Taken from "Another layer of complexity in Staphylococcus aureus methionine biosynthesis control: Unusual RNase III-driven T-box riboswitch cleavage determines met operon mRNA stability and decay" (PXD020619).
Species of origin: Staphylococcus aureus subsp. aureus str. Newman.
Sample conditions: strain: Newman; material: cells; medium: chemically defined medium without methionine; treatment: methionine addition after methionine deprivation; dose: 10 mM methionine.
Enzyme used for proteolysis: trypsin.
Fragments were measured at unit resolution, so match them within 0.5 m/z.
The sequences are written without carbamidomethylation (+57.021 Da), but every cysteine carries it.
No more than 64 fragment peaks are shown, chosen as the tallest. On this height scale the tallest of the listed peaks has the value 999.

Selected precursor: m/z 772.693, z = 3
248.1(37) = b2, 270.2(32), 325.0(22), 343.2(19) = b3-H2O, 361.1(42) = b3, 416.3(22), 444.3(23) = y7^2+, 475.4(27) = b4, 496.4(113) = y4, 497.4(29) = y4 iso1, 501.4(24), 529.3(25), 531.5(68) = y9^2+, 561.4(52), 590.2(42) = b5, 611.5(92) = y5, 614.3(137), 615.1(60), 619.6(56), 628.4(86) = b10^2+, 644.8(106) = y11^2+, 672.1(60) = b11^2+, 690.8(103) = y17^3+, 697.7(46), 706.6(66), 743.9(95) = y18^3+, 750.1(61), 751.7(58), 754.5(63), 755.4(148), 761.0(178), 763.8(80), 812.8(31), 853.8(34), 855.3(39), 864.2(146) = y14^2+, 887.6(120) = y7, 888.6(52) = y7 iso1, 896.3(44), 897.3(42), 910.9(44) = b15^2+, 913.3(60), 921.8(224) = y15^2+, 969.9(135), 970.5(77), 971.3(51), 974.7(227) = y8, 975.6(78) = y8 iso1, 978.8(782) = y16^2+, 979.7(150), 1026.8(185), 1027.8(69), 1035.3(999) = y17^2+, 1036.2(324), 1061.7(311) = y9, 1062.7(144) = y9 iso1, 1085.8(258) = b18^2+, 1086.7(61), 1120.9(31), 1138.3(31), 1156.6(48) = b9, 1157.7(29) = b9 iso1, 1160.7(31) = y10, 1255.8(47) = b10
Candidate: SCLNDCYDKVSSIYDHLVK (confidence 99%)
Mods: only the fixed ones
Chemical formula: C99H154N26O34S2
Matched intensity: 64%